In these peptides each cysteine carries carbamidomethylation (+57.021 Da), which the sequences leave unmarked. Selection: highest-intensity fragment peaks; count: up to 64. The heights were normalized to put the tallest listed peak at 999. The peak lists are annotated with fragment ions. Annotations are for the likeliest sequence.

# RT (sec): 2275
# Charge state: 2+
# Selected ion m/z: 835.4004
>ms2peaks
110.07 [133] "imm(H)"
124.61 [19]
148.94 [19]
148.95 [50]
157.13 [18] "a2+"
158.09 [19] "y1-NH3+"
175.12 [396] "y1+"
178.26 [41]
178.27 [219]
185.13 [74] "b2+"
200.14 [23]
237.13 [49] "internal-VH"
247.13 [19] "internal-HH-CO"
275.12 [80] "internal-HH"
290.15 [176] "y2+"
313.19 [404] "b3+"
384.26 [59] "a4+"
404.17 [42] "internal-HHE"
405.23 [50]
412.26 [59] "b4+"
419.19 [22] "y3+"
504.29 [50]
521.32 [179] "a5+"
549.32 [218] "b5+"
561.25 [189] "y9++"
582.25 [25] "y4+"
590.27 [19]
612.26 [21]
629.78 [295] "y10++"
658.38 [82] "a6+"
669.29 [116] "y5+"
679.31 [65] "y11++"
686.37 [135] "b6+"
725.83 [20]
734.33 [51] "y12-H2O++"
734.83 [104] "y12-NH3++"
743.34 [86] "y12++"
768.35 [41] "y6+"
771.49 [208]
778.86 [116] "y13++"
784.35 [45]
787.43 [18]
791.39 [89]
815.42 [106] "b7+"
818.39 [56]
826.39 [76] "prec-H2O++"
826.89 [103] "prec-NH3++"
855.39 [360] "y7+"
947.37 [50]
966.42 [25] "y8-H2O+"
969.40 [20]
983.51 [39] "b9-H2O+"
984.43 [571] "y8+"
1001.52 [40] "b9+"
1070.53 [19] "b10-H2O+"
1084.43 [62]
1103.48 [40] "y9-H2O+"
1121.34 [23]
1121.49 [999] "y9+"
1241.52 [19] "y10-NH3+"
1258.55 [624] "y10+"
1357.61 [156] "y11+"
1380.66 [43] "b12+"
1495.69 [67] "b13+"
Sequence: LAQVHHESVSYEDR
Match probability: 99%
Modifications: none; Calculated monoisotopic mass: 1668.7856 Da; Intensity explained: 86%; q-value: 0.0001; Source protein: Potassium-efflux system protein (RHE_CH00633, Q2KCI7); Measured neutral mass: 1668.786 Da

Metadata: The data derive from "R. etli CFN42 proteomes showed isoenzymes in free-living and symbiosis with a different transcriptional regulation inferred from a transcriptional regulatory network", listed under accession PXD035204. The sample is from Rhizobium etli CFN 42. Recorded for this sample: strain: CFN42; material: free-living cells; setting: free-living culture; time: 6 h growth; medium: minimal medium with ammonium chloride and succinate. The sample was digested using trypsin. Instrument used: LTQ. Fragmentation used: HCD.